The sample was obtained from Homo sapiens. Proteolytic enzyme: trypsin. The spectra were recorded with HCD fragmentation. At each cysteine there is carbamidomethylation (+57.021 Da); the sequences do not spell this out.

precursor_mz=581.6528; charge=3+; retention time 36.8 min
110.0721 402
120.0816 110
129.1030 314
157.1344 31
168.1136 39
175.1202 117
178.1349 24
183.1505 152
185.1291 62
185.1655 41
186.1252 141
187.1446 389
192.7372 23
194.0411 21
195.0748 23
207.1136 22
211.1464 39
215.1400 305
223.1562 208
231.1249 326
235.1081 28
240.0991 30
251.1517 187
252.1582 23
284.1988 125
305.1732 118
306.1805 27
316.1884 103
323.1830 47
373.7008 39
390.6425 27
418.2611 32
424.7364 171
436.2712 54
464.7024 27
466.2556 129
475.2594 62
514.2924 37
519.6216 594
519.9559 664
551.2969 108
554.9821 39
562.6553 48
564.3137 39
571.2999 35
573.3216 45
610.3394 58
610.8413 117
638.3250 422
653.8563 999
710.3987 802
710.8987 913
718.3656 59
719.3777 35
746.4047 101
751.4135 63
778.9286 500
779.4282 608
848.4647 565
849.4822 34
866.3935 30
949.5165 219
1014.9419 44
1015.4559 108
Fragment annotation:
m/z 175.1202: y1 +R
m/z 571.2999: y5
m/z 718.3656: y6 +F
m/z 610.3394: y10 2+
m/z 653.8563: y11 2+ +S
m/z 710.3987: y12 2+ +L
m/z 778.9286: y13 2+ +H
m/z 519.6216: y13 3+
m/z 186.1252: b2 +GK
m/z 323.1830: b3 +H
m/z 436.2712: b4 +L
m/z 168.1136: b2-H2O
m/z 305.1732: b3-H2O
m/z 418.2611: b4-H2O
m/z 110.0721: H immonium
m/z 120.0816: F immonium
m/z 519.9559: y13 3+ M+1
m/z 610.8413: y10 2+ M+1
m/z 710.8987: y12 2+ M+1
m/z 779.4282: y13 2+ M+1
ID: GKHLSFVVRFPNQGR picked at isotope +1
Chance of being right: 90%
Other candidates: none close
Mods: none
Calculated mass: 1740.9536 Da
Explained intensity: 57%
Bonds covered: 7 of 14